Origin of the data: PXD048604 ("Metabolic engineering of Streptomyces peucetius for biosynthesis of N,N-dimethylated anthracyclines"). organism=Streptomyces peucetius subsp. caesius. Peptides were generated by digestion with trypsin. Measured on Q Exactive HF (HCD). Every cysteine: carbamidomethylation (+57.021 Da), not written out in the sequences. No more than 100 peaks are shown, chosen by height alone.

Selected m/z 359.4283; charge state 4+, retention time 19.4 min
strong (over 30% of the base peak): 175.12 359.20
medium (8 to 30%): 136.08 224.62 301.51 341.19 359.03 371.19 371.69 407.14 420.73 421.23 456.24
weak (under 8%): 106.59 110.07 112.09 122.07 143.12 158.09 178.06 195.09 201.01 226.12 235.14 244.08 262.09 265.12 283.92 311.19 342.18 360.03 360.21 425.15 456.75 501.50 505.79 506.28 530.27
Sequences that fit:
  CTYVAVGHSERR (confident, 99%)
Modified residues: only the fixed ones
Molecular formula: C59H95N21O19S
Mass error: +0.5 ppm
Cleavages seen: 6 of 11
Taxon: Streptomyces peucetius
Neutral mass: 1433.684 Da
Assignments: 110.07 imm. H | 112.09 imm. R-NH3 | 136.08 imm. Y | 158.09 y1-NH3 | 175.12 y1 | 195.09 int GH | 244.08 b2-H2O | 262.09 b2 | 371.19 y6^2+ | 371.69 y6^2+ isotope | 407.14 b3-H2O | 420.73 y7^2+ | 421.23 y7^2+ isotope | 425.15 b3 | 456.24 y8^2+ | 456.75 y8^2+ isotope | 505.79 y9^2+ | 530.27 y4-NH3